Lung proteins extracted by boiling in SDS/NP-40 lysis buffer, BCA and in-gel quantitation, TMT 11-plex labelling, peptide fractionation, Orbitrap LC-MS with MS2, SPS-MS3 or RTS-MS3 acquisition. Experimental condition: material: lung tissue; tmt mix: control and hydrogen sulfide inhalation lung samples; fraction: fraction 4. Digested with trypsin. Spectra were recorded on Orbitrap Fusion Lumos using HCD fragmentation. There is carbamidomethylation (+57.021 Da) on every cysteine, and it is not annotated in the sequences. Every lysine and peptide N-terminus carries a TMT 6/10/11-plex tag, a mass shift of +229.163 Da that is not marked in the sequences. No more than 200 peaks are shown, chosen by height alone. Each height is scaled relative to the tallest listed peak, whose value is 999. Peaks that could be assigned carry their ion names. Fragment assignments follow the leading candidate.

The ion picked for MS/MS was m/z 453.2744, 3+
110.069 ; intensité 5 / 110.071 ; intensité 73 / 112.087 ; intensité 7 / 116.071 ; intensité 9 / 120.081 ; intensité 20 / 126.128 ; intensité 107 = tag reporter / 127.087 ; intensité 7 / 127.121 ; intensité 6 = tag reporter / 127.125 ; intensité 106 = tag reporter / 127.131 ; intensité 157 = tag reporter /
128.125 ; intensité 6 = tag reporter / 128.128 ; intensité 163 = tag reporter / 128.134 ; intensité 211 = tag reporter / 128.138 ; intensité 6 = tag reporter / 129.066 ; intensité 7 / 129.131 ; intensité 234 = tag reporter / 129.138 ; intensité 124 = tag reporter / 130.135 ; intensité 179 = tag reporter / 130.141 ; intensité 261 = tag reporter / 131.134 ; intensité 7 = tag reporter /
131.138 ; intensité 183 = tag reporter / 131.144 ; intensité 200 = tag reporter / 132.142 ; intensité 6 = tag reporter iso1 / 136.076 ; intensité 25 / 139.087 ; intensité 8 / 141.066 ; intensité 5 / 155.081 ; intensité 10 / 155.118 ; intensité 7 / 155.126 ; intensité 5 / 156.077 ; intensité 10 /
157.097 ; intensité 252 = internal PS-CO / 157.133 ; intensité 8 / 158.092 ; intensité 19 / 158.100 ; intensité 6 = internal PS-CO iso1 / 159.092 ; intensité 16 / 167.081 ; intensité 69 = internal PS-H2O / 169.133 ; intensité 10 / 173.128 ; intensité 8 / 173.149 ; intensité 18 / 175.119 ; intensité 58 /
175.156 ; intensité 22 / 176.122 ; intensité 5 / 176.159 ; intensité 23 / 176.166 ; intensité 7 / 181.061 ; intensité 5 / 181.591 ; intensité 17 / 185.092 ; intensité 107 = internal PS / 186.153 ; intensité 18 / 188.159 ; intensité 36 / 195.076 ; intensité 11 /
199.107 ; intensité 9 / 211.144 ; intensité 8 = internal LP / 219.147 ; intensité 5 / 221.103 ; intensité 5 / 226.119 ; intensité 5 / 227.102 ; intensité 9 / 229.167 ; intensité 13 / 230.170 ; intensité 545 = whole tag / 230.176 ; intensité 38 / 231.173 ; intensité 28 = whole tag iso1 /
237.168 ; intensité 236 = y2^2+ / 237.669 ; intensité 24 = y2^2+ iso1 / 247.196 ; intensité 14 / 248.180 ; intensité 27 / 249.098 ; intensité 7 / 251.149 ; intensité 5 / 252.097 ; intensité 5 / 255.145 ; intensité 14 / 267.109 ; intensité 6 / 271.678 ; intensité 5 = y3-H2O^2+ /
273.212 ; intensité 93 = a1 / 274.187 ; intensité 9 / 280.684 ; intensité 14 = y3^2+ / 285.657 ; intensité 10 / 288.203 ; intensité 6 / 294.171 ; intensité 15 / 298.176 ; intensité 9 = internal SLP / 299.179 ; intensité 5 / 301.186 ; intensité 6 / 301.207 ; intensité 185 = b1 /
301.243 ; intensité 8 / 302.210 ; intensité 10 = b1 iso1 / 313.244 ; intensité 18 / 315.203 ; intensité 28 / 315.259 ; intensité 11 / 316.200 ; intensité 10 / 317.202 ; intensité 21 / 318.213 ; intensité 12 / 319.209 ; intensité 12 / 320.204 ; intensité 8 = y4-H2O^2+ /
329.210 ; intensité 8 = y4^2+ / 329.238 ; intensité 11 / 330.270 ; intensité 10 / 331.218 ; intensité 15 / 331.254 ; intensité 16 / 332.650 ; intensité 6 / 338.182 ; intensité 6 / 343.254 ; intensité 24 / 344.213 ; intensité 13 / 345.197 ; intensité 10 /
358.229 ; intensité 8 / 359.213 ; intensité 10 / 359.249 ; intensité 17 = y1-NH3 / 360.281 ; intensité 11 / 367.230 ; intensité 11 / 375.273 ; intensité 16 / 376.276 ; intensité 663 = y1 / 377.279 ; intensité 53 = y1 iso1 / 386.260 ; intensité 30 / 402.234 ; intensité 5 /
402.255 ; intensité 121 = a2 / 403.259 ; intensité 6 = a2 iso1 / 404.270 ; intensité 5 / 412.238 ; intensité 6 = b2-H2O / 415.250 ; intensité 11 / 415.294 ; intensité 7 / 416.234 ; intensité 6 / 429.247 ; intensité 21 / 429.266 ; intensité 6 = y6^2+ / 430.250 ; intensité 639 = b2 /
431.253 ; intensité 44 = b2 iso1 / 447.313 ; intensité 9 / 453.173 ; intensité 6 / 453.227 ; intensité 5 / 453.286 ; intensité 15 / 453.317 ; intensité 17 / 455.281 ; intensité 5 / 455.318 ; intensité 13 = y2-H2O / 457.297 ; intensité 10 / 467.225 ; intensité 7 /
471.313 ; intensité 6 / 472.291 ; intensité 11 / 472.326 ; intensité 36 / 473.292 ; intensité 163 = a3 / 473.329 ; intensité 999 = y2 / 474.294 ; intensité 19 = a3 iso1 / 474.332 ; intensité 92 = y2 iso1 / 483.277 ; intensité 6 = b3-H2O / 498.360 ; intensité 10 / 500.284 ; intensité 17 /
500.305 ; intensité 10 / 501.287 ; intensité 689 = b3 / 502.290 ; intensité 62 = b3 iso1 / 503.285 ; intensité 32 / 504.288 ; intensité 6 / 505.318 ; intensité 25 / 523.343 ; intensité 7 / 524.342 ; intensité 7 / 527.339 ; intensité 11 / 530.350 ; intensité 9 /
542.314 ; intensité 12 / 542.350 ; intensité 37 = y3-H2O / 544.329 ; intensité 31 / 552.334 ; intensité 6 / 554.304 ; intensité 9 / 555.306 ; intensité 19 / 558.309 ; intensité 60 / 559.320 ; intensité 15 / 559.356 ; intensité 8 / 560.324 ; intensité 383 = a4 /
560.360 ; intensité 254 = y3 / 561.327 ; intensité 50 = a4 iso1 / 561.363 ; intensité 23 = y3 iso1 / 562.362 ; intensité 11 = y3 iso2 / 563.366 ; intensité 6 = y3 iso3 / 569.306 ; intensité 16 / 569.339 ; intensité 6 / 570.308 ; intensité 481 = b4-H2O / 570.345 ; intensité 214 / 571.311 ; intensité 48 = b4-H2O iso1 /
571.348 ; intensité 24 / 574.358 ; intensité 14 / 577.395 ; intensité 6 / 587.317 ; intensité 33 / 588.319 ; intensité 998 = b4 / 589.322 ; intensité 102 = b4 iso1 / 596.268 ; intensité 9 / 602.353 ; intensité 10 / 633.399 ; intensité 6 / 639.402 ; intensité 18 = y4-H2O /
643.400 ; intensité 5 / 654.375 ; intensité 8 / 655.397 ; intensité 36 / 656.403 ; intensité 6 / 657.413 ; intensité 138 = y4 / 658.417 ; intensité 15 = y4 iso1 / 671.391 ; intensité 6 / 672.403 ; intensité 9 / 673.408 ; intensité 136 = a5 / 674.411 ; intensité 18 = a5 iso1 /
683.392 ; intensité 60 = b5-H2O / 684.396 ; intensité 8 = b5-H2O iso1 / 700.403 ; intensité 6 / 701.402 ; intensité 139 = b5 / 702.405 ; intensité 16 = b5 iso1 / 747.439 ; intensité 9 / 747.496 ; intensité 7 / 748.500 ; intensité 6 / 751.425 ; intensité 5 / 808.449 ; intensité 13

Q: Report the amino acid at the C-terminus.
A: The residue is lysine (K).

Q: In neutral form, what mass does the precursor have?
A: 1356.801 Da, which is the difference m/z − 1.00728 multiplied by 3.

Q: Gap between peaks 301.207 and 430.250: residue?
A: The gap comes to 129.043. The residue that fits is glutamate (E), residue mass 129.043.

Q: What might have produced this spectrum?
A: AEASLPSPK [very strong]

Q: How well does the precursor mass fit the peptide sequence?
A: The m/z calculates to 453.2746, so the error is -0.4 ppm.